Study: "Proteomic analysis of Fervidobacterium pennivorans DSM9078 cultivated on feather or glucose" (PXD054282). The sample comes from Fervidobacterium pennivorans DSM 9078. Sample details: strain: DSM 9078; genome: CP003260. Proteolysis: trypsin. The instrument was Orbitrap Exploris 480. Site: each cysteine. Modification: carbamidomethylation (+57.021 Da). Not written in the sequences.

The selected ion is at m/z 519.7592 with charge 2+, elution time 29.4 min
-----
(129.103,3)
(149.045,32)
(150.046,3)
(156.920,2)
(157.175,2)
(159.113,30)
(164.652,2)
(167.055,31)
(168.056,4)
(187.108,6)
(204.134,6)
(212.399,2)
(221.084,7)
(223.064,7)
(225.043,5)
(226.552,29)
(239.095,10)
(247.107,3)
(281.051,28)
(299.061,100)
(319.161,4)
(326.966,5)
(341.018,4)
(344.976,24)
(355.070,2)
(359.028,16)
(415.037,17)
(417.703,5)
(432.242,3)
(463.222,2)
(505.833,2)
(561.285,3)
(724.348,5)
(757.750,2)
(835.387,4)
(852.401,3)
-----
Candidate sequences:
1. SVQYEIDGK: 99%
Formula: C45H71N11O17; Explained intensity: 18%; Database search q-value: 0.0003; Protein match: Glycoside hydrolase family 13 (Ferpe_1722, H9UE35); Protein's organism: Fervidobacterium pennivorans; Observed mass: 1037.504 Da
What each peak is: 129.10 is y1-H2O, 159.11 is a2, 187.11 is b2, 204.13 is y2, 319.16 is y3, 417.70 is y7-H2O++, 432.24 is y4, 561.29 is y5, 724.35 is y6, 835.39 is b7, 852.40 is y7